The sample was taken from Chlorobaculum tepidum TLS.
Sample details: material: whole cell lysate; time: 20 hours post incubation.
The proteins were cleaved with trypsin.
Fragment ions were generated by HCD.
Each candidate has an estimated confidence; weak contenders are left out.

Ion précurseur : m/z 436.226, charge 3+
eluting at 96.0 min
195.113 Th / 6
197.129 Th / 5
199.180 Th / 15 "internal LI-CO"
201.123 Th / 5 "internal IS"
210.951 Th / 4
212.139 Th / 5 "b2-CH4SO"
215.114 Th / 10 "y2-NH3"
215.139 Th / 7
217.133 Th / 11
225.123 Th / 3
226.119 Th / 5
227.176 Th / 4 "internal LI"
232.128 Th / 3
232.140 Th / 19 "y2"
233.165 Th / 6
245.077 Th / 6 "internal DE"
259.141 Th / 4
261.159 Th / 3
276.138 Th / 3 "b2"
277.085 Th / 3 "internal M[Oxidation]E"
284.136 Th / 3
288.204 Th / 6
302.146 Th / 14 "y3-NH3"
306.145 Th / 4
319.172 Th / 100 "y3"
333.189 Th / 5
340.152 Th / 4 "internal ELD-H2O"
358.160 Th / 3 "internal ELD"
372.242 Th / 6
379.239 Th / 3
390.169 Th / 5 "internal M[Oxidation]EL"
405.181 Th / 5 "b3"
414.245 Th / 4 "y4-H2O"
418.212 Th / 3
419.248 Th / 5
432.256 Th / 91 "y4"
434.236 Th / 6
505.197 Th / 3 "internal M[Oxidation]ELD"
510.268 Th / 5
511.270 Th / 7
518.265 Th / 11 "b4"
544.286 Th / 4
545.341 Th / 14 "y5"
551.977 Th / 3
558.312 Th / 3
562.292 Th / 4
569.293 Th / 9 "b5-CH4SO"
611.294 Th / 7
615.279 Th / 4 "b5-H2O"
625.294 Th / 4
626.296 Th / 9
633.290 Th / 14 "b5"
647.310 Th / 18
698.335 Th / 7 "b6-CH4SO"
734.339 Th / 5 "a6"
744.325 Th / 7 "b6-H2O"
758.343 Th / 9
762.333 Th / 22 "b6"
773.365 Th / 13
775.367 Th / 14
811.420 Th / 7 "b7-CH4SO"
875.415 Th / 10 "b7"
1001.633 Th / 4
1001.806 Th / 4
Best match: KM[Oxidation]ELDELISGR (prob. 99%)
Modified residues: oxidation on M2; Matched intensity: 66%; Bonds covered: 8 of 10; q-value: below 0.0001; Protein: Alpha-amylase family protein (CT0977, Q8KDR8); Organism: Chlorobaculum tepidum; Precursor neutral mass: 1305.656 Da; Order taken from the database: K1-M2, G10-R11